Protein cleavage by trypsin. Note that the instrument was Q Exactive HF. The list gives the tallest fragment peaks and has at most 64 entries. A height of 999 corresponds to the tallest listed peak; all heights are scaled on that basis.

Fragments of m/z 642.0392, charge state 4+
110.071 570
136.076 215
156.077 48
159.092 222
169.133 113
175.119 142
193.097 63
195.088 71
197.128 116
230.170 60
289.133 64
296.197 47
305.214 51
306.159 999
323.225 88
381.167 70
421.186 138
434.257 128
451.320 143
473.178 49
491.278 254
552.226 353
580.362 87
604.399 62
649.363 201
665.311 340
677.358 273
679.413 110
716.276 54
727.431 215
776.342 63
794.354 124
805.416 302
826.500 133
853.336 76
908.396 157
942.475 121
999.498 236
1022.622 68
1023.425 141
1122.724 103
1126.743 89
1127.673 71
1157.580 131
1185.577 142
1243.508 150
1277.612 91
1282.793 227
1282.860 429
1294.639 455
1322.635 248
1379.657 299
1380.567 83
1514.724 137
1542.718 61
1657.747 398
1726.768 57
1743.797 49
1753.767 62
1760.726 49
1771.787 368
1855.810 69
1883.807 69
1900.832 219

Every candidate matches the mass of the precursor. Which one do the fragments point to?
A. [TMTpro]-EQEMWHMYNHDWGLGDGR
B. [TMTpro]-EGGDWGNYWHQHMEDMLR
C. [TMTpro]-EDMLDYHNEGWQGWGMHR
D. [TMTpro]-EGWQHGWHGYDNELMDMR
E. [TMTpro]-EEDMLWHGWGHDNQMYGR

[TMTpro]-EGWQHGWHGYDNELMDMR, labeled D. Matches among the b and y ions: 2 for A, 5 for B, 2 for C, 24 for D and 2 for E.

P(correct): 99%
Explained peaks:
110.07  imm H
136.08  imm Y
159.09  imm W
175.12  y1
195.09  int(HG)
289.13  y2-17
305.21  whole tag
306.16  y2
381.17  int(HGW)
421.19  y3
434.26  b1
473.18  int(HGYD)
491.28  b2
552.23  y4
649.36  a3
665.31  y5
677.36  b3
776.34  y6-18
794.35  y6
805.42  b4
908.40  y7
942.48  b5
999.50  b6
1023.43  y8
1157.58  a7
1185.58  b7
1243.51  y10
1294.64  a8
1322.64  b8
1379.66  b9
1380.57  y11
1514.72  a10
1542.72  b10
1657.75  b11
1743.80  a12
1753.77  b12-18
1760.73  y14
1771.79  b12
1883.81  b13-17
1900.83  b13